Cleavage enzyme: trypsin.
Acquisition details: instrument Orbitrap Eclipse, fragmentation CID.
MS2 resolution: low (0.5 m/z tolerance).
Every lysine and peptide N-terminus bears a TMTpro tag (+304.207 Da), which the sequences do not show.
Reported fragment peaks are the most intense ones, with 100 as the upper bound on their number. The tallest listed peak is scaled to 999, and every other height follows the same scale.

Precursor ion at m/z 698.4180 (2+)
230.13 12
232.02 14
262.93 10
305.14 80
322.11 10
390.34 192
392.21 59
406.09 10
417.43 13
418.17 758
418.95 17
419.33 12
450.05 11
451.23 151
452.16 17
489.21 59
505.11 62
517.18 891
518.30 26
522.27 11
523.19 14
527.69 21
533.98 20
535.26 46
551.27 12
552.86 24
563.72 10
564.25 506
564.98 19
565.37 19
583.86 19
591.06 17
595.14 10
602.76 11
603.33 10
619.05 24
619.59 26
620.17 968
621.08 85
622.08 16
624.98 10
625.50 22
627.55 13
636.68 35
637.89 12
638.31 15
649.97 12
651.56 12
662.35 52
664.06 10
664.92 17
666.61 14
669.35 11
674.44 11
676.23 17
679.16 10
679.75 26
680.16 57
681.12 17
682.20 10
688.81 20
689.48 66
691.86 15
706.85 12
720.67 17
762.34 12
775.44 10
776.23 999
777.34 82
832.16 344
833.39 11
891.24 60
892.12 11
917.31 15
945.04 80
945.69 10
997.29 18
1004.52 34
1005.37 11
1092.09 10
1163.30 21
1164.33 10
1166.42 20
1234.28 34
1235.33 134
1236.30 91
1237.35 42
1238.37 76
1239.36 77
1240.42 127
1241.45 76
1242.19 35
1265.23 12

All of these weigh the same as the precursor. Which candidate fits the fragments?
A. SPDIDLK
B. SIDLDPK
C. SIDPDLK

SIDPDLK, candidate C. Matched b and y ions stand at 8 for A, 8 for B and 11 for C.

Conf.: 99%
Peaks accounted for: b1 (392.21), y1 (451.23), y1 13C (452.16), b2 (505.11), y2 (564.25), b3 (620.17), b3 13C (621.08), y3-NH3 (662.35), y4 (776.23), y4 13C (777.34), b5 (832.16), y5 (891.24), y5 13C (892.12), y6 (1004.52), y6 13C (1005.37)